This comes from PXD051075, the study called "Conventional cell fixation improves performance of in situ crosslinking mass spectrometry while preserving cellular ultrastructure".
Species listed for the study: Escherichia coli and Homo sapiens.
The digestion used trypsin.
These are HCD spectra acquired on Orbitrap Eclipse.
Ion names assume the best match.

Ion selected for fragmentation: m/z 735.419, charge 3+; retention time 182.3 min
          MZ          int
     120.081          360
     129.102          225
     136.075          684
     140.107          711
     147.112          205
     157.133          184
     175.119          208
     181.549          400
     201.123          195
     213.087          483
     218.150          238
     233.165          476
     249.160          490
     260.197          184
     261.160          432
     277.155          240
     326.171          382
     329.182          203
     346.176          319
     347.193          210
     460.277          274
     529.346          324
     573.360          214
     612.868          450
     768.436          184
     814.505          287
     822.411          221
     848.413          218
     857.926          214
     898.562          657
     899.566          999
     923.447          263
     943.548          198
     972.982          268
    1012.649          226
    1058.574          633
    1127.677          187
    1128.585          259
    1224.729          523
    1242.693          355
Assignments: {"y1 +K": 147.112, "y2 +A": 218.150, "y3 +E": 347.193, "y4 +L": 460.277, "y5 +L": 573.360, "y7 +GK[Propionyl]": 814.505, "y8 +E": 943.548, "y9 +D": 1058.574, "y10 +K[Propionyl]": 1242.693, "b2 +LY": 277.155, "y1-H2O": 129.102, "y2-NH3": 201.123, "y3-H2O": 329.182, "b3-H2O": 346.176, "a2": 249.160, "Imm-Y": 136.075}
Peptide call: LYSILGTTLK[Propionyl]DEGK[Propionyl]LLEAK
Confidence in the match: 0.90
Backbone bonds with an ion: 10 of 18
Protein: WD repeat-containing protein 1 (WDR1, O75083)
Residues: 471-489
Measured neutral mass: 2203.235 Da
Order taken from the database: L1-Y2, S3-L9, G13-K14